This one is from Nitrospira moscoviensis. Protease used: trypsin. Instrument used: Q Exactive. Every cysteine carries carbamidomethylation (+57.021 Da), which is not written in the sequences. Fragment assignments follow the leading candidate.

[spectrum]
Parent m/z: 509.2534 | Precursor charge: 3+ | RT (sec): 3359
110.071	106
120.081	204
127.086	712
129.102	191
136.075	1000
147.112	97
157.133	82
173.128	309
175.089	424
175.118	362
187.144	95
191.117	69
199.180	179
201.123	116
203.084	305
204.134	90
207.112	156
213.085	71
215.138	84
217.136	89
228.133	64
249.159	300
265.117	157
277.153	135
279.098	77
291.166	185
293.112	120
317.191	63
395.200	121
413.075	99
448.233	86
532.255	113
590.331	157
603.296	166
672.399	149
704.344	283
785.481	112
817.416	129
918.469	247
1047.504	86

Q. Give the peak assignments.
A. 136.075 (Imm-Y); 175.089 (a2); 175.118 (y1); 203.084 (b2); 249.159 (int LY-CO); 704.344 (y6); 918.469 (y8); 603.296 (y5); 265.117 (int YE-CO); 277.153 (int LY); 817.416 (y7); 395.200 (y3); 293.112 (int YE); 532.255 (y4); 110.071 (Imm-H); 187.144 (int TL-CO); 1047.504 (y9); 215.138 (int TL)

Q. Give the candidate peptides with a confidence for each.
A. AMLYETLTAHGYR
Confidence: very high

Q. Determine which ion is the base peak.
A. It is Imm-Y at m/z 136.075: the immonium ion of tyrosine.

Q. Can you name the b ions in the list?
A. b2.

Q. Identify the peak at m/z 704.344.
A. The peak at m/z 704.344 belongs to y6, i.e. the last 6 residues (TAHGYR), charge 1+.